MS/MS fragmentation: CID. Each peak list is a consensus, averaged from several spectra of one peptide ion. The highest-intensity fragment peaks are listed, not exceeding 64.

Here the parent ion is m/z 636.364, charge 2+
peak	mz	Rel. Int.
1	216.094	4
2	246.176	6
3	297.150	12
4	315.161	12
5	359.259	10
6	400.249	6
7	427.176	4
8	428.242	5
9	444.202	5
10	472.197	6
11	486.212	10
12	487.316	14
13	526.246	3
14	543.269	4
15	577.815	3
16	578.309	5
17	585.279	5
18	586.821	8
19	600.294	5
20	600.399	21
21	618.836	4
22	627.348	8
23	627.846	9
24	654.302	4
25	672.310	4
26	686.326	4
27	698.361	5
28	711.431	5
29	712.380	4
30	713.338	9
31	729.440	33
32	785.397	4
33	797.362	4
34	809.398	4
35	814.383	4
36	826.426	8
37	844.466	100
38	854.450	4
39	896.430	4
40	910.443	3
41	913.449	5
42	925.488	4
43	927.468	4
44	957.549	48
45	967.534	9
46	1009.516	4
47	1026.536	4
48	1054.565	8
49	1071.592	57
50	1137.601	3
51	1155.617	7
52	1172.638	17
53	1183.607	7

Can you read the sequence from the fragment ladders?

In neutral form, the 2+ precursor at m/z 636.364 has a mass of 1270.713 Da.

y series, C-terminal residue first, counted from water plus a proton (19.018):
y2 246.176: +227.158 = a gap consistent with A + R, or K + V
y3 359.259: +113.083 = L/I
y4 487.316: +128.057 = Q
y5 600.399: +113.083 = L/I
y6 729.440: +129.041 = E
y7 844.466: +115.026 = D
y8 957.549: +113.083 = L/I
y9 1071.592: +114.043 = N
y10 1172.638: +101.046 = T
Remaining mass between the last y ion and MH+: 99.08 = V

b ions in order from the N-terminus, measured from a proton (1.007):
b? 315.161: +314.154 = a gap consistent with Q + W
b? 428.242: +113.081 = L/I
b? 543.269: +115.027 = D
b? 672.310: +129.041 = E
b? 785.397: +113.087 = L/I
b? 913.449: +128.052 = Q
b? 1026.536: +113.087 = L/I
Delta mass, final b ion to full peptide (MH+ minus water): 227.17 = a gap consistent with K + V

Combined: VTNLDELQL[227.158]. These steps give only the mass of each gap. Leu and Ile weigh the same, so both are written L.

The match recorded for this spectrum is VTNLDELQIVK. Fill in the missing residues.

VK weighs 227.163, for the gap of 227.158.
The peptide's calculated mass is 1270.713 Da.

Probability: 99%
Fragment annotation:
- 844.466: y7
- 1071.592: y9
- 957.549: y8
- 729.440: y6
- 600.399: y5
- 1172.638: y10
- 487.316: y4
- 315.161: b3
- 297.150: b3-H2O
- 486.212: internal DELQ
- 359.259: y3
- 627.846: parent-NH3++
- 1054.565: y9-NH3
- 627.348: parent-H2O++
- 586.821: y10++
- 1155.617: y10-NH3
- 246.176: y2
- 400.249: a4
- 472.197: internal NLDE
- 428.242: b4
- 578.309: y10-NH3++
- 913.449: b8
- 711.431: y6-H2O
- 444.202: internal TNLD
- 672.310: b6
- 785.397: b7
- 1026.536: b9
- 543.269: b5
- 896.430: b8-NH3
- 216.094: internal TN
- 654.302: b6-H2O
- 526.246: b5-NH3
- 577.815: y10-H2O++